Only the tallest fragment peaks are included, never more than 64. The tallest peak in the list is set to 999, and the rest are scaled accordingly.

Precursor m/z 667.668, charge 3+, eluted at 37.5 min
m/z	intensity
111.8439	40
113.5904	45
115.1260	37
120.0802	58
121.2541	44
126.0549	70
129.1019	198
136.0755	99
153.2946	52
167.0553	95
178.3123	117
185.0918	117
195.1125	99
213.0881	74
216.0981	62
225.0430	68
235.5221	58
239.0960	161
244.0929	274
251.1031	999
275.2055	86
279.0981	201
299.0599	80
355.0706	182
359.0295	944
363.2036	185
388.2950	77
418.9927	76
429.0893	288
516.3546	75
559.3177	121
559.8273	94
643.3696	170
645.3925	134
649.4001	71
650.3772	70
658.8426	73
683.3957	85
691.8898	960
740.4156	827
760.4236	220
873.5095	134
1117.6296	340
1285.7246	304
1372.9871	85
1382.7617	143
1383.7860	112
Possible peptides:
1. DYQDPPPAPFIDGAELKK: 99%
Mods: none
Monoisotopic mass: 1999.9891 Da
Bonds covered: 10 of 17
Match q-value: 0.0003
Ions assigned:
251.1031: a2
691.8898: y13^2
740.4156: y14^2
1117.6296: y10
1285.7246: y12
244.0929: internal-QD
760.4236: y7
279.0981: b2
129.1019: y1-H2O
363.2036: internal-PPPA
643.3696: y12^2
1382.7617: y13
873.5095: y8
645.3925: y6
559.3177: y10^2
185.0918: internal-DP-CO
195.1125: internal-PP
136.0755: Imm-Y
275.2055: y2
388.2950: y3
213.0881: internal-DP
216.0981: internal-QD-CO
120.0802: Imm-F

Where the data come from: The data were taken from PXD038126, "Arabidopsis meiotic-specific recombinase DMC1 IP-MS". The analysed material came from Arabidopsis thaliana. Conditions of this sample: treatment: anti-FLAG immunoprecipitation. Protein digestion was performed with trypsin. The instrument was Orbitrap Fusion Lumos, and the fragmentation method was HCD.